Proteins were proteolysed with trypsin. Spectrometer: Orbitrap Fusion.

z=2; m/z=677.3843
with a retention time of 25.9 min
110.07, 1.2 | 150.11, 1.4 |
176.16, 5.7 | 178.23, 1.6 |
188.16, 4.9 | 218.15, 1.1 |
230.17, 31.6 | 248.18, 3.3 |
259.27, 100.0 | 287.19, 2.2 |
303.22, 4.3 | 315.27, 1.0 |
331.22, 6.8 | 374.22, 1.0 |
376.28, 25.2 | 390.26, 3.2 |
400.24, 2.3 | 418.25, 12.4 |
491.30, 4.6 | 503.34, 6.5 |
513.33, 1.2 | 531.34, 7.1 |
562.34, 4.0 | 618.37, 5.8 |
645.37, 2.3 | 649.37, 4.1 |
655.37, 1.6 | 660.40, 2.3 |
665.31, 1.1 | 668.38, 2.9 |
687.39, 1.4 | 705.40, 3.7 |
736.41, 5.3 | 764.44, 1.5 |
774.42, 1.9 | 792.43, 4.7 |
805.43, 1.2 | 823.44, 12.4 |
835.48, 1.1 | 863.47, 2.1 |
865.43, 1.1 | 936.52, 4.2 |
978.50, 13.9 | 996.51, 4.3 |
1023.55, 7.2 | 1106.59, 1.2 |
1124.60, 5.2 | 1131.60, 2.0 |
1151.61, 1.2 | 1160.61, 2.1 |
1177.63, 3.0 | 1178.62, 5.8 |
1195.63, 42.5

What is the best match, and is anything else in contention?
[+229.1629]-TSISSSADK[+229.1629]
Reliability: very high

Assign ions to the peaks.
| m/z | ion |
|---|---|
| 230.17 | intact tag |
| 376.28 | y1 |
| 978.50 | b8 |
| 418.25 | b2 |
| 823.44 | y6 |
| 1023.55 | y8 |
| 531.34 | b3 |
| 331.22 | b1 |
| 503.34 | a3 |
| 618.37 | b4 |
| 736.41 | y5 |
| 792.43 | b6 |
| 491.30 | y2 |
| 303.22 | a1 |
| 936.52 | y7 |
| 649.37 | y4 |
| 562.34 | y3 |
| 705.40 | b5 |
| 390.26 | a2 |
| 668.38 | precursor-H2O++ |
| 400.24 | b2-H2O |
| 863.47 | b7 |
| 774.42 | b6-H2O |
| 764.44 | a6 |
| 687.39 | b5-H2O |
| 513.33 | b3-H2O |
| 805.43 | y6-H2O |
| 835.48 | a7 |

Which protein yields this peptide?
Glucose-6-phosphate 1-dehydrogenase (zwf, P54547), residues 63 to 71.